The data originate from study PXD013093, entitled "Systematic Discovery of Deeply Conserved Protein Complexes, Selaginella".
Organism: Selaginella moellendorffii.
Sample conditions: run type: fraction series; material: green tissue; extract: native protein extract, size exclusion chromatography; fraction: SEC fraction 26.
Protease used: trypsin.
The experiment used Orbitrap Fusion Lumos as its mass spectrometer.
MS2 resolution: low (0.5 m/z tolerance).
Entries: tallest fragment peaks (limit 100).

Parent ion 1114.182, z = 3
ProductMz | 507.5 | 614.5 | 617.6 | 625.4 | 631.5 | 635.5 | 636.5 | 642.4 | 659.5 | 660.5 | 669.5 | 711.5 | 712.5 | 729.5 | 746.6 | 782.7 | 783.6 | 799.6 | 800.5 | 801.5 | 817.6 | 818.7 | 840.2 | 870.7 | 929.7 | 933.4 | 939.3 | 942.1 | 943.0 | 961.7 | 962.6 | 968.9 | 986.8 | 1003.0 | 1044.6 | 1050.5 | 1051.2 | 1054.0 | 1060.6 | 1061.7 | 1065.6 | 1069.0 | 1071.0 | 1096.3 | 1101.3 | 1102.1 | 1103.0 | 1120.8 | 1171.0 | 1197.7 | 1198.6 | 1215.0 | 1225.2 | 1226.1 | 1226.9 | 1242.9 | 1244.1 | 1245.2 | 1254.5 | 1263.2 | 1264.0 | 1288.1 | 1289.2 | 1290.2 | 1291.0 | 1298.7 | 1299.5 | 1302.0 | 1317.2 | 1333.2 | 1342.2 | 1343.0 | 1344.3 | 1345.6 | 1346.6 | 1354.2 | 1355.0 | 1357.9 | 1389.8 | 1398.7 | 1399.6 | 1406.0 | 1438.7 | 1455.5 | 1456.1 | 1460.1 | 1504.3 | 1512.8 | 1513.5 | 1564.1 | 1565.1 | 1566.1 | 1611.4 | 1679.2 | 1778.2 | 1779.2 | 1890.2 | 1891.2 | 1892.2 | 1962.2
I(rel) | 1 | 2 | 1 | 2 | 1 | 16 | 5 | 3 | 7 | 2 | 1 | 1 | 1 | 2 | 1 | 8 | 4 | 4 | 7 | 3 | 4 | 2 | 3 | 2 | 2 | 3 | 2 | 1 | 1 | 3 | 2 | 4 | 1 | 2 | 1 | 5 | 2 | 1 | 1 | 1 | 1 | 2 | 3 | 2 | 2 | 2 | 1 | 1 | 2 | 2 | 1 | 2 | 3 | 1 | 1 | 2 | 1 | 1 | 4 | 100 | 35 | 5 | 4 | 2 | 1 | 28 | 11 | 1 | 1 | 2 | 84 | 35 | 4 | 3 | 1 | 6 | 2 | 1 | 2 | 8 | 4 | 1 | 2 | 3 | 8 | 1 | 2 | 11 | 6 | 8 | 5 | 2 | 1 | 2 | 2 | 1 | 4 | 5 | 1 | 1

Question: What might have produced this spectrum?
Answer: MWNNLSAPSGALYAWDPESTYVHDPPFFK, near certain, 99%

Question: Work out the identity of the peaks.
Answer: y5 = 635.5, y13^2 = 782.7, y13 = 1564.1, b7-NH3 = 800.5, b5 = 659.5, y5+i = 636.5, y13+i = 1565.1, y17^2 = 1050.5, b7-H2O = 799.6, b7 = 817.6, b7-NH3+i = 801.5, y26^2 = 1455.5, b5-NH3 = 642.4, y15^2 = 933.4, y14^2 = 840.2, b5+i = 660.5, b7+i = 818.7

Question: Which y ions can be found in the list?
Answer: y5, y13, y14, y15, y17 and y26.

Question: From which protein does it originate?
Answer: Aconitate hydratase (SELMODRAFT_133937, D8T7Z2), residues 634 to 662; it is shared, with other genes numbering 1.

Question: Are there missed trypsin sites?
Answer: No, none.

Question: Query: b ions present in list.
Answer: b5 and b7.